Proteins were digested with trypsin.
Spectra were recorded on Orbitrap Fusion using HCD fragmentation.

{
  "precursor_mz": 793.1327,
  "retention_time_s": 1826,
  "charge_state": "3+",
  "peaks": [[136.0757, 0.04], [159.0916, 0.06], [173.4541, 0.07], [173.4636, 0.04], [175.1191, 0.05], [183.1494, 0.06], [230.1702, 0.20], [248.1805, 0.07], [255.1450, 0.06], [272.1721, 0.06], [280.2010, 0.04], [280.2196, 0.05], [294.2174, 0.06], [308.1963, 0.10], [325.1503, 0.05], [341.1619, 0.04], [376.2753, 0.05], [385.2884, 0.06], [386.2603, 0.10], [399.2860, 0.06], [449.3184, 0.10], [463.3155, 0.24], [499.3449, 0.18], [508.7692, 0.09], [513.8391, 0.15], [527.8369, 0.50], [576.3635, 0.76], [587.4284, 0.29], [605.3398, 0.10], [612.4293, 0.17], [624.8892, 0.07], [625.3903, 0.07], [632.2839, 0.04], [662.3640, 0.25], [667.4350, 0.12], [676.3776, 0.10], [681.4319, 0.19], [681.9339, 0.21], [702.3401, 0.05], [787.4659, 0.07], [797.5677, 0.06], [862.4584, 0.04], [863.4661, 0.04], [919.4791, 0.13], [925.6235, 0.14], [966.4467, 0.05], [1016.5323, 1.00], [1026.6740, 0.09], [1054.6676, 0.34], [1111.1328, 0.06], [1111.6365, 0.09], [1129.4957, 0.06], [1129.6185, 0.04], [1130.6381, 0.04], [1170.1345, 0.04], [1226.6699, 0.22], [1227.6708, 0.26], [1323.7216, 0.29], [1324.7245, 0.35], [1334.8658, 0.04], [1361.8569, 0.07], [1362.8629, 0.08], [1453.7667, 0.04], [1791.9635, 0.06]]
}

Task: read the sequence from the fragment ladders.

Precursor m/z 793.1327 at 3+ works out to 2376.376 Da neutral mass.

Reading the y ions from the C-terminus, with water plus a proton (19.018) as the start:
y1 175.1191: +156.1013 = R
y2 272.1721: +97.0530 = P
y 605.3398: +333.1677 = a gap that fits F + W (order open)
y 676.3776: +71.0378 = A
y 862.4584: +186.0808 = W
y 919.4791: +57.0207 = G
y 1016.5323: +97.0532 = P
y 1129.6185: +113.0862 = L/I
y 1226.6699: +97.0514 = P
y 1323.7216: +97.0517 = P
Gap from the last y ion to MH+: 1053.66 = an unassigned stretch

The b-ion series, read from the N-terminus, with a start of 1.007 (one proton):
b1 587.4284: +586.4211 = K(+229.16) with the terminal +229.16
b3 797.5677: +210.1393 = a gap that fits L/I + P (order open)
b4 925.6235: +128.0558 = Q
b5 1054.6676: +129.0441 = E
b 1361.8569: +307.1893 = an unassigned stretch

Putting the steps together: [TMT6plex]-K[TMT6plex][gap 210.1393]QEPPLPGWA[gap 333.1677]PR. This is not a full sequence. Mass does not tell L from I, so L stands for either.

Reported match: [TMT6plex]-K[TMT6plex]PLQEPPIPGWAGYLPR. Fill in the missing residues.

210.1393 = PL (calculated 210.137)
333.1677 = GYL (calculated 333.169)
Its calculated mass is 2376.372 Da, and the precursor gives 2376.376.

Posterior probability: 99%
Fragment annotation: 175.1191 -> y1, 272.1721 -> y2, 605.3398 -> y5, 676.3776 -> y6, 862.4584 -> y7, 919.4791 -> y8, 1016.5323 -> y9, 508.7692 -> y9(2+), 1129.6185 -> y10, 1226.6699 -> y11, 1323.7216 -> y12, 662.3640 -> y12(2+), 587.4284 -> b1, 294.2174 -> b1(2+), 797.5677 -> b3, 399.2860 -> b3(2+), 925.6235 -> b4, 463.3155 -> b4(2+), 1054.6676 -> b5, 527.8369 -> b5(2+), 576.3635 -> b6(2+), 624.8892 -> b7(2+), 1361.8569 -> b8, 681.4319 -> b8(2+), 255.1450 -> y2-NH3, 1026.6740 -> a5, 308.1963 -> int PPI, 341.1619 -> int PGW, 632.2839 -> int PGWAGY, 136.0757 -> imm. Y, 159.0916 -> imm. W, 230.1702 -> whole tag, 625.3903 -> b7(2+) 13C, 681.9339 -> b8(2+) 13C, 863.4661 -> y7 13C, 1227.6708 -> y11 13C, 1324.7245 -> y12 13C, 1362.8629 -> b8 13C